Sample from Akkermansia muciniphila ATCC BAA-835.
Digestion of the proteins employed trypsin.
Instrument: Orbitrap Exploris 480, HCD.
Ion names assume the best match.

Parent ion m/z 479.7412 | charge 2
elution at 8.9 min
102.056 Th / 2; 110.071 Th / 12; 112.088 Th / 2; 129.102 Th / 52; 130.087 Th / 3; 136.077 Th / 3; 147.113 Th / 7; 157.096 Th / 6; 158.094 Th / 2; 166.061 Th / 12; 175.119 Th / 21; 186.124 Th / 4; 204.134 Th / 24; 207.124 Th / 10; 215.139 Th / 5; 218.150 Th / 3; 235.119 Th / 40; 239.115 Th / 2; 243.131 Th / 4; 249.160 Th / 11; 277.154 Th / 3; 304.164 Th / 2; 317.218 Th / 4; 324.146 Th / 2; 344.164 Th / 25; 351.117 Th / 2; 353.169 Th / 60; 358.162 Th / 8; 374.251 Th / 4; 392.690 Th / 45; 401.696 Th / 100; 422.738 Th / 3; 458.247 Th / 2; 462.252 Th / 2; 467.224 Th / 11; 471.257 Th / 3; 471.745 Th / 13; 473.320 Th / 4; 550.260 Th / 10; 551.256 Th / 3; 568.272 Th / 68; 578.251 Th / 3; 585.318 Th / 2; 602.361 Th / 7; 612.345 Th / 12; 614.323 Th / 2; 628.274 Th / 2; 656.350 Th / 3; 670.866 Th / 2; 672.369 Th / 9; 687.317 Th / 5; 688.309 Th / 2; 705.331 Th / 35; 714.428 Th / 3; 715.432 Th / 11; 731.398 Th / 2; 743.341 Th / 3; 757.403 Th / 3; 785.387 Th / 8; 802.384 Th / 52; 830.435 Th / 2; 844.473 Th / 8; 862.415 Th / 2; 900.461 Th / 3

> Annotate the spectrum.
- y6^2, 401.696
- y4, 568.272
- y5^2, 353.169
- y6, 802.384
- a2, 129.102
- int. PH, 235.119
- y5, 705.331
- y5-18^2, 344.164
- y1, 175.119
- imm(H), 110.071
- y3, 467.224
- y4-18, 550.260
- int. PH-28, 207.124
- b2, 157.096
- y5-18, 687.317
- imm(Y), 136.077
- y1-17, 158.094
- imm(R-17), 112.088
- int. HT, 239.115
- imm(E), 102.056
- int. PHTYE, 628.274
- y2, 304.164
- y5-17, 688.309

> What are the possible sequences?
GVPHTYER - 0.99
Probably mixed in: VIRENPEEVKAR, charge 3, m/z 480.60; its peaks: y3 374.251, y4 473.320, y5 602.361, b5 612.345